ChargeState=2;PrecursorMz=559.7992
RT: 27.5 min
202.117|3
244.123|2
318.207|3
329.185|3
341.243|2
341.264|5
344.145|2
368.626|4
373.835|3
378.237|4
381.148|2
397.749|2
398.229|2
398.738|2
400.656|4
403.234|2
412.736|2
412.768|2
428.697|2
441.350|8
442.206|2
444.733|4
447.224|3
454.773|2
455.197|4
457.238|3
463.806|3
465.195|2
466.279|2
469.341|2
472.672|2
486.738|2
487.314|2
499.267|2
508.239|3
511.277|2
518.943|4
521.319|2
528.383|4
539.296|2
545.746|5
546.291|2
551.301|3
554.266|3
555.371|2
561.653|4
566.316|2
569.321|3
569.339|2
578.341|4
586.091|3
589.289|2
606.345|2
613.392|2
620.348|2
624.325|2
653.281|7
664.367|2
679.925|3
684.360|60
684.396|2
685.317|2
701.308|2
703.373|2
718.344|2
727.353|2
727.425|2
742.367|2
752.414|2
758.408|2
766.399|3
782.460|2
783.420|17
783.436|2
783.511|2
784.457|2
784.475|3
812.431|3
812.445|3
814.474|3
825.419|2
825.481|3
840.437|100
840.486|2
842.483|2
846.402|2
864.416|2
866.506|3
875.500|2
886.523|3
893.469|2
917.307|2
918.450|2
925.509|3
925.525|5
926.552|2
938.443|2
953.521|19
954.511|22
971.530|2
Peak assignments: 569.321 = b6, 684.360 = b7, 783.420 = b8, 840.437 = b9, 953.521 = b10, 766.399 = b8-17, 812.445 = a9, 925.525 = a10, 551.301 = p-17^2+, 954.511 = b10 iso1
Suggested sequence: RLAGGNDVGIF
Match probability: 98%
Next best: -
Mods: none; Calculated mass: 1117.5880 Da; Mass error: -3.7 ppm; Share of listed intensity explained: 50%; Measured neutral mass: 1117.584 Da; Order not fixed by the main ion series: R1-N6

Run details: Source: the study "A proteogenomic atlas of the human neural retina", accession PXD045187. The sample under study is from Homo sapiens. Sample conditions: material: neural retina; clinical group: healthy (no visual impairment). Proteolysis was carried out with chymotrypsin. Mass spectrometer: timsTOF Pro 2.